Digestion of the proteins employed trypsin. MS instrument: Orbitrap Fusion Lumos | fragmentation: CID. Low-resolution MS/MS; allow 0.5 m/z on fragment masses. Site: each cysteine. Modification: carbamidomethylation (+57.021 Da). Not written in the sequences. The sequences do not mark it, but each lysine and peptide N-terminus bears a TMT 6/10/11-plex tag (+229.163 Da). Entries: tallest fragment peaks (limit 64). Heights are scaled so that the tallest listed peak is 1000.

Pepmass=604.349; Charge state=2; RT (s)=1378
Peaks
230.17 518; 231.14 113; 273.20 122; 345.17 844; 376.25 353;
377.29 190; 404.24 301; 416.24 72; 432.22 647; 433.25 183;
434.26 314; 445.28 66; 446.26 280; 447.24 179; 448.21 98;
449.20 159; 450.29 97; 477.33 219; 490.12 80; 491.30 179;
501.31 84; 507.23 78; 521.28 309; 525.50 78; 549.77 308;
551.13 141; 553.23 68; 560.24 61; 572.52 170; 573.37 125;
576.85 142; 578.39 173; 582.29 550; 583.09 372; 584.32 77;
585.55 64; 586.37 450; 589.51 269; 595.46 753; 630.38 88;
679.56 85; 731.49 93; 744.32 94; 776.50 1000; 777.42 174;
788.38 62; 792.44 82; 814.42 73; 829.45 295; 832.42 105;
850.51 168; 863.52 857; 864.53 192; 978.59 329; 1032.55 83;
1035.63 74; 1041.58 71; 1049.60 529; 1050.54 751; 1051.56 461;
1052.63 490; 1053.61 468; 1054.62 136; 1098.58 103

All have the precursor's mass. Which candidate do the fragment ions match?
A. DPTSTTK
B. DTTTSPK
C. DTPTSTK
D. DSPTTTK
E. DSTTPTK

D

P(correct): 0.99
Explained peaks: b1 = 345.17 | y1 = 376.25 | a2 = 404.24 | b2 = 432.22 | b2 isotope = 433.25 | y2 = 477.33 | a3 = 501.31 | y3-H2O = 560.24 | y3 = 578.39 | parent-H2O++ = 595.46 | b4 = 630.38 | y4 = 679.56 | b5 = 731.49 | y5 = 776.50 | y5 isotope = 777.42 | b6-H2O = 814.42 | b6 = 832.42 | y6 = 863.52 | y6 isotope = 864.53